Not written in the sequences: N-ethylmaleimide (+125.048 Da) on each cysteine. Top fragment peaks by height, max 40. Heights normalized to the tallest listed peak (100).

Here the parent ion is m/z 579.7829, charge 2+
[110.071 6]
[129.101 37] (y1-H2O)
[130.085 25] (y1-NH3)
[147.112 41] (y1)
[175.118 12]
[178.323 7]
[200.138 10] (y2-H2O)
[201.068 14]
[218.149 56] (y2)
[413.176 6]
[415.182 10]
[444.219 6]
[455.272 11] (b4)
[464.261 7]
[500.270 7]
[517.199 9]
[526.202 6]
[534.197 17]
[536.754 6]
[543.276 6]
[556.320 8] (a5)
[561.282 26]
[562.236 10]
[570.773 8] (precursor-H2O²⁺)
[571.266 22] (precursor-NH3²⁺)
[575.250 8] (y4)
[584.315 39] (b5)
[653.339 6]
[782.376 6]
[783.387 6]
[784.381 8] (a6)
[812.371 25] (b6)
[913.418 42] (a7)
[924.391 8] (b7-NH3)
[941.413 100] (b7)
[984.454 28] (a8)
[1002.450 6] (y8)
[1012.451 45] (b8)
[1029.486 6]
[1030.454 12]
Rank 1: RLANECEAK
How sure: near certain
Modifications: only the fixed ones; Formula: C47H79N15O17S; Theoretical neutral mass: 1157.5499 Da; Share of listed intensity explained: 73%; From protein: Fatty acid synthase subunit alpha (FGENESH: predicted gene_1.360, A0A0K3C4G6)

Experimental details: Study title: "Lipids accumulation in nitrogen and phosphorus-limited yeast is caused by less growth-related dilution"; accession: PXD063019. Species in the dataset: Yarrowia lipolytica and Rhodotorula toruloides. The proteins had been digested by trypsin. Precursor fragmentation: HCD.